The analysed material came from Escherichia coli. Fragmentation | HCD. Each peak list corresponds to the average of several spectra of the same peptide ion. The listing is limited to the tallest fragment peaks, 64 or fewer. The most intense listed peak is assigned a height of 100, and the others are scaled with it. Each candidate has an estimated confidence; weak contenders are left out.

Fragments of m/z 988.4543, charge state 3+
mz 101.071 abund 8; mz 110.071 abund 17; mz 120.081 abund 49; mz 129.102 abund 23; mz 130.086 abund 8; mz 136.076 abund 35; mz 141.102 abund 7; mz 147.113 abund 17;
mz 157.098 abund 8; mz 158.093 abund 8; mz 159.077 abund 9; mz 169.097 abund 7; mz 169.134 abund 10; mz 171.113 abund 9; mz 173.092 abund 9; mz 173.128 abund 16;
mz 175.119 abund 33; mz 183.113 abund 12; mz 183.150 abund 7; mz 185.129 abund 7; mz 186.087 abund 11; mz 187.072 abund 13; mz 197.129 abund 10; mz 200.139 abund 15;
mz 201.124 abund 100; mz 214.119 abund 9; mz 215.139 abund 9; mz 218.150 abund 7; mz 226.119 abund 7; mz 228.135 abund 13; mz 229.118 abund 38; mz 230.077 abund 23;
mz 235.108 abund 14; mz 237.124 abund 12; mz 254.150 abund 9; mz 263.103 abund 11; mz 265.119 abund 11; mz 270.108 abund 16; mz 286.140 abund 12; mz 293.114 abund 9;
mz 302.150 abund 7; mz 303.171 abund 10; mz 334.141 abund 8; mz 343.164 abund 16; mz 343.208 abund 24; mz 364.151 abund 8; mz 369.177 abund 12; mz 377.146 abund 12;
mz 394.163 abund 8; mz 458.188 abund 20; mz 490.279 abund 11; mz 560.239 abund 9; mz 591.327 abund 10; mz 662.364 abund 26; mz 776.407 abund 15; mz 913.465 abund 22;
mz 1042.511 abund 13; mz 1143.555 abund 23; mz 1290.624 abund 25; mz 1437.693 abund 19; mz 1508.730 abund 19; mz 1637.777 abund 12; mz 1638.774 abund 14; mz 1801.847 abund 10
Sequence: DLNDFATVN[+0.9840]ATYEAFFTEHNATFPAR (98%)
Modifications: deamidation on N9
Chemical formula: C134H187N33O44
Cleavages seen: 16 of 25
Source protein: 2-iminobutanoate/2-iminopropanoate deaminase (ridA, P0AF93)
Residues: 80-105
Species: Escherichia coli
Order not fixed by the main ion series: D1-L2, F5-Y12, P24-A25
Fragment matches:
immonium H: 110.07
immonium F: 120.08
immonium Y: 136.08
PA-CO internal: 141.10
y1-NH3: 158.09
N[+0.9840]A-CO internal: 159.08
PA internal: 169.10
AT internal: 173.09
y1: 175.12
NA internal: 186.09
N[+0.9840]A internal: 187.07
LN-CO internal: 200.14
a2: 201.12
LN internal: 228.14
b2: 229.12
ND internal: 230.08
DF-CO internal: 235.11
TY-CO internal: 237.12
DF internal: 263.10
TY internal: 265.12
VN[+0.9840]A internal: 286.14
YE internal: 293.11
DFA internal: 334.14
b3: 343.16
y3: 343.21
YEA internal: 364.15
NDF internal: 377.15
TYE internal: 394.16
b4: 458.19
y4: 490.28
y5: 591.33
y6: 662.36
y7: 776.41
y8: 913.47
y9: 1042.51
y10: 1143.56
y11: 1290.62
y12: 1437.69
y13: 1508.73
y14: 1637.78
y14 iso1: 1638.77